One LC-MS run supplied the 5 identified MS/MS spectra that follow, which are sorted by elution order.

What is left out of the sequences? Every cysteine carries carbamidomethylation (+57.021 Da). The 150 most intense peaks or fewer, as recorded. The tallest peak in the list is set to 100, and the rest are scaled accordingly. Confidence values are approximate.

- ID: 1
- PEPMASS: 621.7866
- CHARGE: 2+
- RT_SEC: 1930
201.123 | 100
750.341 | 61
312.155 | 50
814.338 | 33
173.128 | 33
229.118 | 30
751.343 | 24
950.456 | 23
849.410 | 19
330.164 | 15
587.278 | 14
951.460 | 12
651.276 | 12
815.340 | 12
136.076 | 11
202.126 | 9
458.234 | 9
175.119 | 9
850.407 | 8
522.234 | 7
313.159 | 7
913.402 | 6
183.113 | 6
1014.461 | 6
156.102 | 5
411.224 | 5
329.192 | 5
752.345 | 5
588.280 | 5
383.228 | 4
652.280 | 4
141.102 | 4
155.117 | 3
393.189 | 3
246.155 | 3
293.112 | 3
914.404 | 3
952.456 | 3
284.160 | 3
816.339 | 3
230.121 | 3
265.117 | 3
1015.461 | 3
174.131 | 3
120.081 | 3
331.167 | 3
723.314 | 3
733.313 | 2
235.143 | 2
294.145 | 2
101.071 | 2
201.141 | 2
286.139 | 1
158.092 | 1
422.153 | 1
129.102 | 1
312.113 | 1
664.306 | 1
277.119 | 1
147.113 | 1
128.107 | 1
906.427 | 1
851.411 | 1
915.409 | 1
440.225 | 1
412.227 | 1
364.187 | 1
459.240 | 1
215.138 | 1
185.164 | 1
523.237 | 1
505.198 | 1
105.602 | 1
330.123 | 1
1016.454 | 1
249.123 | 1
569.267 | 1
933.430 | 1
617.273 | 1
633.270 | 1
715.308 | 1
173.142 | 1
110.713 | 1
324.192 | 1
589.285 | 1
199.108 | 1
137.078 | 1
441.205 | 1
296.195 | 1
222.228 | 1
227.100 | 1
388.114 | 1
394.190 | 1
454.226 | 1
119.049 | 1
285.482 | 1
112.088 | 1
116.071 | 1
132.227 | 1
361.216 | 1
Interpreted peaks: 175.119 (y1 +R), 246.155 (y2 +A), 393.189 (y3 +M(ox)), 522.234 (y4 +E), 651.276 (y5 +E), 814.338 (y6 +Y), 913.402 (y7 +V), 1014.461 (y8 +T), 229.118 (b2 +DI), 330.164 (b3 +T), 158.092 (y1-NH3), 329.192 (y3-CH4SO), 458.234 (y4-CH4SO), 505.198 (y4-NH3), 587.278 (y5-CH4SO), 633.270 (y5-H2O), 750.341 (y6-CH4SO), 849.410 (y7-CH4SO), 950.456 (y8-CH4SO), 312.155 (b3-H2O), 411.224 (b4-H2O), 201.123 (a2), 215.138 (int. IT), 265.117 (int. YE-CO), 293.112 (int. YE), 364.187 (int. TVY), 422.153 (int. YEE), 112.088 (immonium R-NH3), 136.076 (immonium Y), 137.078 (immonium Y isotope), 202.126 (a2 isotope), 230.121 (b2 isotope), 313.159 (b3-H2O isotope), 331.167 (b3 isotope), 394.190 (y3 isotope), 412.227 (b4-H2O isotope), 459.240 (y4-CH4SO isotope), 523.237 (y4 isotope), 588.280 (y5-CH4SO isotope), 589.285 (y5-CH4SO 2nd isotope), 652.280 (y5 isotope), 751.343 (y6-CH4SO isotope), 752.345 (y6-CH4SO 2nd isotope), 815.340 (y6 isotope), 816.339 (y6 2nd isotope), 850.407 (y7-CH4SO isotope), 851.411 (y7-CH4SO 2nd isotope), 914.404 (y7 isotope), 915.409 (y7 2nd isotope), 951.460 (y8-CH4SO isotope), 952.456 (y8-CH4SO 2nd isotope), 1015.461 (y8 isotope)
ID: DITVYEEM(ox)AR (confidence 99%)

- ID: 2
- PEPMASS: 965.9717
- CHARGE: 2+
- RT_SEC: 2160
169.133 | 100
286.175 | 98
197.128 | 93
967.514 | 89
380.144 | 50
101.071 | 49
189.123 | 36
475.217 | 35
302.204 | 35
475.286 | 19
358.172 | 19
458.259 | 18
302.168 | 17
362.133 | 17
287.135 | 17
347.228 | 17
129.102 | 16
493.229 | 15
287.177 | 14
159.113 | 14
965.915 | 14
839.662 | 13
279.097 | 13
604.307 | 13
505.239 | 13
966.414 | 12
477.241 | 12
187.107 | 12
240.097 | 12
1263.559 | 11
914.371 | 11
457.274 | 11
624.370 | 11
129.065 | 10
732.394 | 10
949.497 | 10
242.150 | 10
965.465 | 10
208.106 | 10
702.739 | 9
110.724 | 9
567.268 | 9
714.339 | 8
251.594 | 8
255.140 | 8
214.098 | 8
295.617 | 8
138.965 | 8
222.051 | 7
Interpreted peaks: 189.123 (y2 +VA), 286.175 (y3 +P), 287.135 (b3 +TGQ), 358.172 (b4 +A), 505.239 (b5 +F), 604.307 (b6 +V), 477.241 (a5), 101.071 (immonium Q), 287.177 (y3 isotope)
ID: TGQAFVKPEETEAEQPVA (confidence 90%)

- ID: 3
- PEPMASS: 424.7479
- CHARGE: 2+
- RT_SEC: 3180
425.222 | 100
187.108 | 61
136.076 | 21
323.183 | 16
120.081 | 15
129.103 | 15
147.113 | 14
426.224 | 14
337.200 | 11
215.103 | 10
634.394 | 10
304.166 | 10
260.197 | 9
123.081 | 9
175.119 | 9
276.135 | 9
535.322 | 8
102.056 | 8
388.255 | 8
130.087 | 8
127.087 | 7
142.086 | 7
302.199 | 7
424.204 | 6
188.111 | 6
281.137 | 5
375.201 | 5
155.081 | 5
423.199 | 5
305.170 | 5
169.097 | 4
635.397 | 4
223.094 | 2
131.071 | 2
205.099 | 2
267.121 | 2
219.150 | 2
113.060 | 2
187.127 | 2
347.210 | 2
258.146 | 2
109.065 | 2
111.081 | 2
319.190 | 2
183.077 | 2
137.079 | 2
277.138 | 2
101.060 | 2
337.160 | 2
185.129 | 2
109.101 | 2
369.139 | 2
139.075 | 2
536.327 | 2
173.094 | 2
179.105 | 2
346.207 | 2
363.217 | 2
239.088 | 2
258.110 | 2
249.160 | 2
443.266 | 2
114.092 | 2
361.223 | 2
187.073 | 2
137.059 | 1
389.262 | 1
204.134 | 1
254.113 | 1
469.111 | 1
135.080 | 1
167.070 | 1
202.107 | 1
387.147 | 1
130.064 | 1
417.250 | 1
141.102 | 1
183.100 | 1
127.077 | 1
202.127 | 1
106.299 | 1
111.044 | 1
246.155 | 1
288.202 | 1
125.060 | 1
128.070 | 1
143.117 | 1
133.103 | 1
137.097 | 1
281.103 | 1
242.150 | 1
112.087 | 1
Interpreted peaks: 147.113 (y1 +K), 260.197 (y2 +L), 388.255 (y4 +GA), 535.322 (y5 +F), 634.394 (y6 +V), 215.103 (b2 +DV), 129.103 (y1-H2O), 130.087 (y1-NH3), 187.108 (a2), 242.150 (int. GAL), 276.135 (int. FGA), 304.166 (int. VFG), 375.201 (int. VFGA), 120.081 (immonium F), 188.111 (a2 isotope), 277.138 (int. FGA isotope), 389.262 (y4 isotope), 536.327 (y5 isotope), 635.397 (y6 isotope)
ID: DVVFGALK (confidence 98%)

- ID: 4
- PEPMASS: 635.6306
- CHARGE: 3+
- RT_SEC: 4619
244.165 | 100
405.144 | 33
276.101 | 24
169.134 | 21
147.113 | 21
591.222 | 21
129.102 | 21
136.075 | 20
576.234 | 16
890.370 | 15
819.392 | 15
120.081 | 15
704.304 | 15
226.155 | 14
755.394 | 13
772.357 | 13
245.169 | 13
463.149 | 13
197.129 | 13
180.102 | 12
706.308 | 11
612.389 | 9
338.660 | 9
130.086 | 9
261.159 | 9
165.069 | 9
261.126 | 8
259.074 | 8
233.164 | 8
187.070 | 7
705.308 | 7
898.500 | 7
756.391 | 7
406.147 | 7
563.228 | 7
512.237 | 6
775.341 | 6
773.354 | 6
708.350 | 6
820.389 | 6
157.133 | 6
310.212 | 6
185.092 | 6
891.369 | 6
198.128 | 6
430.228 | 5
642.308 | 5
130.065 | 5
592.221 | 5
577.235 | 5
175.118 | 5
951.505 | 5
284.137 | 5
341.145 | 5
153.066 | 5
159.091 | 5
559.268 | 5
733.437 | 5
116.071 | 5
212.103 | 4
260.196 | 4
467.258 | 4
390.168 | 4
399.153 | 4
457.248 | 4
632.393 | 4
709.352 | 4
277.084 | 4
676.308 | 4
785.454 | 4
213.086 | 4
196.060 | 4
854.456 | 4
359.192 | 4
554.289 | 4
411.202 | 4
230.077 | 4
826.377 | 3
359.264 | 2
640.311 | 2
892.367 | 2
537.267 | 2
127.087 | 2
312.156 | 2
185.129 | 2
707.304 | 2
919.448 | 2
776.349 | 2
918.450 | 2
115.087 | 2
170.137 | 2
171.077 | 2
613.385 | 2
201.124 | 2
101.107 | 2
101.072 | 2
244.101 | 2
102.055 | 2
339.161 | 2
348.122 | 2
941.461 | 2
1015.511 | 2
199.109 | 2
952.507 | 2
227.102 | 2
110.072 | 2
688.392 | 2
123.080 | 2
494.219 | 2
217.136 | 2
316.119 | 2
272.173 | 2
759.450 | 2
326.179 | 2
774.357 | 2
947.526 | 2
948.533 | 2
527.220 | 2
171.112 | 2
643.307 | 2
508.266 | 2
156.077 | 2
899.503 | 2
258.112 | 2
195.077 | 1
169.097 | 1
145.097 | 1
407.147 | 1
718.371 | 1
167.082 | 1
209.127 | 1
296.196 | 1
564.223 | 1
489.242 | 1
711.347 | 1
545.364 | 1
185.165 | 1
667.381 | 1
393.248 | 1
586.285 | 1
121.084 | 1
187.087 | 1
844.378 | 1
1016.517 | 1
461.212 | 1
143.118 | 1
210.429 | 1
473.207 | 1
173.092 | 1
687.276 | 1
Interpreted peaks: 147.113 (y1 +K), 244.165 (y2 +P), 359.192 (y3 +D), 180.102 (y3++), 430.228 (y4 +A), 559.268 (y5 +E), 706.308 (y6 +M(ox)), 819.392 (y7 +L), 1015.511 (y9 +PV), 276.101 (b2 +M(ox)Q), 405.144 (b3 +E), 591.222 (b4 +W), 704.304 (b5 +L), 775.341 (b6 +A), 890.370 (b7 +D), 129.102 (y1-H2O), 130.086 (y1-NH3), 226.155 (y2-H2O), 642.308 (y6-CH4SO), 755.394 (y7-CH4SO), 854.456 (y8-CH4SO), 212.103 (b2-CH4SO), 259.074 (b2-NH3), 341.145 (b3-CH4SO), 527.220 (b4-CH4SO), 640.311 (b5-CH4SO), 687.276 (b5-NH3), 711.347 (b6-CH4SO), 826.377 (b7-CH4SO), 563.228 (a4), 676.308 (a5), 157.133 (int. LA-CO), 169.134 (int. PV-CO), 185.092 (int. DP-CO), 185.129 (int. LA), 187.070 (int. AD), 197.129 (int. PV), 213.086 (int. DP), 261.126 (int. LM(ox)), 277.084 (int. M(ox)E), 310.212 (int. PVL), 312.156 (int. DPV), 348.122 (int. M(ox)EA), 390.168 (int. LM(ox)E), 457.248 (int. PVLM(ox)), 463.149 (int. M(ox)EAD), 101.072 (immonium Q), 101.107 (immonium K), 102.055 (immonium E), 159.091 (immonium W), 170.137 (int. PV-CO isotope), 245.169 (y2 isotope), 406.147 (b3 isotope), 407.147 (b3 2nd isotope), 592.221 (b4 isotope), 643.307 (y6-CH4SO isotope), 705.308 (b5 isotope), 756.391 (y7-CH4SO isotope), 776.349 (b6 isotope), 820.389 (y7 isotope), 891.369 (b7 isotope), 892.367 (b7 2nd isotope), 1016.517 (y9 isotope)
ID: M(ox)QEWLADPVLM(ox)EADPK (confidence 99%)

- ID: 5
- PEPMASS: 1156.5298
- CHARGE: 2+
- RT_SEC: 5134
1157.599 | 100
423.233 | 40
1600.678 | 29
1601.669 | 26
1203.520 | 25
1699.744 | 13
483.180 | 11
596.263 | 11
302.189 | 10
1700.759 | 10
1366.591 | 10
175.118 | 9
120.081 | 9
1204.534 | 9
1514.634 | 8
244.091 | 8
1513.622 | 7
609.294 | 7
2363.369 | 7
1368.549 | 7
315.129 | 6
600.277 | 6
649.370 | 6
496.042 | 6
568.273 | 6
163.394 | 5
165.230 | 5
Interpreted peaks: 175.118 (y1 +R), 423.233 (y3 +FT), 609.294 (y5 +AD), 1203.520 (y11), 1366.591 (y12 +Y), 1600.678 (y14 +SF), 1699.744 (y15 +V), 483.180 (b6-NH3), 596.263 (b7-NH3), 244.091 (int. EN), 315.129 (int. AEN), 120.081 (immonium F), 1204.534 (y11 isotope), 1601.669 (y14 isotope), 1700.759 (y15 isotope)
ID: GAGAENIVSFYGSGYTEADFTR (confidence 90%)

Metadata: This sample is of Phaeodactylum tricornutum origin. The study provides a reference proteome of the model diatom Phaeodactylum tricornutum under nitrogen shortage. Cells were grown for 7 days in triplicate flasks in nitrogen-rich (10N10P) or nitrate-free (00N10P) artificial seawater medium, and proteomes were compared by label-free quantitative proteomics. Sample details: strain: Pt1 CCMP2561; material: cells; time: 7 days. The proteins were cleaved with trypsin. Instrument: Q Exactive HF, HCD.